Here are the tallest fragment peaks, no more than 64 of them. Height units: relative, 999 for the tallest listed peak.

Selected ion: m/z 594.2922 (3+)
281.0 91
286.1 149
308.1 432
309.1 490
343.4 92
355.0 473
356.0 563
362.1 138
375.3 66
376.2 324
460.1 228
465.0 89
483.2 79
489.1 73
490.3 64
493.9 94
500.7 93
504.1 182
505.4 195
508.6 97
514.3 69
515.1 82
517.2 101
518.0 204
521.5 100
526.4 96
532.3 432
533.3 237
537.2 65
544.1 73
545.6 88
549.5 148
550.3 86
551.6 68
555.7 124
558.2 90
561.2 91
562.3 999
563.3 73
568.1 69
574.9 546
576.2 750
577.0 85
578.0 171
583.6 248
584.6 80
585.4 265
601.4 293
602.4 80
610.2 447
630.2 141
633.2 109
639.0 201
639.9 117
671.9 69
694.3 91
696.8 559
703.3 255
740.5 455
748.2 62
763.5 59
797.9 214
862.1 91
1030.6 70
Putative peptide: DADSDENDK[TMT6plex]GEK[TMT6plex] 99%
Modifications: a TMT 6/10/11-plex tag on K9 and a TMT 6/10/11-plex tag on K12
Calculated monoisotopic mass: 1779.8528 Da
Mass error: +1.1 ppm
Share of listed intensity explained: 49%
Bonds covered: 10 of 11
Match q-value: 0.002
Order not fixed by the main ion series: D1-A2
Identified fragments:
281.0 91 ?
286.1 149 ?
308.1 432 b6-H2O²⁺
309.1 490 ?
343.4 92 ?
355.0 473 ?
356.0 563 ?
362.1 138 ?
375.3 66 ?
376.2 324 y1
460.1 228 ?
465.0 89 y8³⁺
483.2 79 ?
489.1 73 ?
490.3 64 ?
493.9 94 ?
500.7 93 ?
504.1 182 b5
505.4 195 y2
508.6 97 ?
514.3 69 ?
515.1 82 ?
517.2 101 ?
518.0 204 y5²⁺
521.5 100 ?
526.4 96 ?
532.3 432 y10³⁺
533.3 237 ?
537.2 65 ?
544.1 73 y3-H2O
545.6 88 ?
549.5 148 ?
550.3 86 ?
551.6 68 ?
555.7 124 ?
558.2 90 ?
561.2 91 ?
562.3 999 y3
563.3 73 y3 iso1
568.1 69 ?
574.9 546 y6²⁺
576.2 750 ?
577.0 85 ?
578.0 171 ?
583.6 248 ?
584.6 80 ?
585.4 265 ?
601.4 293 b9-H2O²⁺
602.4 80 ?
610.2 447 b9²⁺
630.2 141 ?
633.2 109 b6
639.0 201 b10²⁺
639.9 117 ?
671.9 69 ?
694.3 91 b11-H2O²⁺
696.8 559 y8²⁺
703.3 255 b11²⁺
740.5 455 y9²⁺
748.2 62 ?
763.5 59 ?
797.9 214 y10²⁺
862.1 91 b8
1030.6 70 ?

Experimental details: Taxon: Homo sapiens. Experimental condition: strain: SH-SY5Y; material: cell lysate; extract: streptavidin enrichment of probe-labelled proteins. The protein sample was treated with trypsin for digestion. Instrument and fragmentation method: Orbitrap Fusion Lumos, CID. The fragment scans are low resolution (about ±0.5 m/z).